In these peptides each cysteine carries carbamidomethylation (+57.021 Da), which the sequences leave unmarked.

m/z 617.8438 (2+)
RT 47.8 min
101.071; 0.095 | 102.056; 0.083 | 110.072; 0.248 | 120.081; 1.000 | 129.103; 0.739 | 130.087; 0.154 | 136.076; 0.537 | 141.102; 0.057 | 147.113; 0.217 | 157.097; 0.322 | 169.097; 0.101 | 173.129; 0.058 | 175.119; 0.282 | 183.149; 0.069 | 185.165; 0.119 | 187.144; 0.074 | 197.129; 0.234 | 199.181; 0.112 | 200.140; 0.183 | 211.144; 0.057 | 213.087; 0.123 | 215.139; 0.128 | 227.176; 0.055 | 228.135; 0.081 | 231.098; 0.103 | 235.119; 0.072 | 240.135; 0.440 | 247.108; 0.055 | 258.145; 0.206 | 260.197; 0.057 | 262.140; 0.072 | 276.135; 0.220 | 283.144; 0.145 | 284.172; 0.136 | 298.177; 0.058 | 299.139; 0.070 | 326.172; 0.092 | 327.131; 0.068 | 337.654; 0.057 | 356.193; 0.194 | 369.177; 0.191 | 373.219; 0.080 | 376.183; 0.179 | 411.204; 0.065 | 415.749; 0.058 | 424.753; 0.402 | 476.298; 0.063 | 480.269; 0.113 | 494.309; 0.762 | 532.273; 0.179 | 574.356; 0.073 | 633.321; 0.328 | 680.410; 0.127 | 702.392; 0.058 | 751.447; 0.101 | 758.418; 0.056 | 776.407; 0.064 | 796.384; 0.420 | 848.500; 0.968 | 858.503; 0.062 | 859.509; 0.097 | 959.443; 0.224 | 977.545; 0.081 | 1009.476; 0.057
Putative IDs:
1. (+43.01)-LTEPASVPIHK (99%)
Elemental formula: C55H91N15O17 | Calculated monoisotopic mass: 1233.6717 Da | Intensity explained: 51% | Protein: Rab3 GTPase-activating protein catalytic subunit (RAB3GAP1, Q15042) | Position in protein: 367-377 | Observed mass: 1233.673 Da | Stretches of unproven order: S6-V7, P8-I9
Fragment matches: 102.06 (imm E) | 110.07 (imm H) | 129.10 (a1) | 130.09 (y1-17) | 141.10 (int PA-28) | 147.11 (y1) | 157.10 (b1) | 169.10 (int PA) | 183.15 (int PI-28) | 197.13 (int VP) | 211.14 (int PI) | 213.09 (int TE-18) | 231.10 (int TE) | 240.14 (b2-18) | 258.15 (b2) | 284.17 (y2) | 369.18 (b3-18) | 415.75 (y8-18^2) | 424.75 (y8^2) | 476.30 (y4-18) | 480.27 (y9-18^2) | 494.31 (y4) | 680.41 (y6) | 751.45 (y7) | 848.50 (y8) | 977.55 (y9)

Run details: Organism(s): Homo sapiens. Recorded for this sample: material: bladder tissue; method: LC-MS/MS, Q Exactive HF. enzyme=trypsin. The fragmentation method was HCD.